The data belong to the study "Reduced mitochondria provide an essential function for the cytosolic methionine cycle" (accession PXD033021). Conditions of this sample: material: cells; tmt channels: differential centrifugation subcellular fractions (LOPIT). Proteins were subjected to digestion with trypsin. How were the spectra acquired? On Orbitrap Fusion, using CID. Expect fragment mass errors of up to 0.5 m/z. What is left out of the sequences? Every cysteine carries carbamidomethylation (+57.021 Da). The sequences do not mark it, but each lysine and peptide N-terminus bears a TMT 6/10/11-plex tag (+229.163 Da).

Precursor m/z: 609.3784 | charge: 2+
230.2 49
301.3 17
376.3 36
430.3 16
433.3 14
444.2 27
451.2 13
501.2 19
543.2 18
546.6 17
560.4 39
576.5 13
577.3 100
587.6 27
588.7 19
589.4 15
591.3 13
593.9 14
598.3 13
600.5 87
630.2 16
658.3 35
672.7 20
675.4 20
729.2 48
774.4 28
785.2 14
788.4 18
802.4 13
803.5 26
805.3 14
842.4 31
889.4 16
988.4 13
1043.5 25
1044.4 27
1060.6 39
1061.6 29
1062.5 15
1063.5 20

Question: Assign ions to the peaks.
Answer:
y1: 376.3
b2 or y6++: 430.3
b3: 543.2
y3: 560.4
prec-H2O++: 600.5
b4: 658.3
y4: 675.4
y5: 788.4
b6: 842.4

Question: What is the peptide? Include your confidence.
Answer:
1. EAIDALK 85%
2. EALDALK 5%
3. EALDLAK 5%

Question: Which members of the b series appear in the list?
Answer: b3, b4 and b6.

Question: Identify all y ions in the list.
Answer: y1, y3, y4 and y5.

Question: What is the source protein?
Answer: Uncharacterized protein (PAPYR_9182, A0ABQ8U935), residues 720 to 726 (shared; other genes: 38).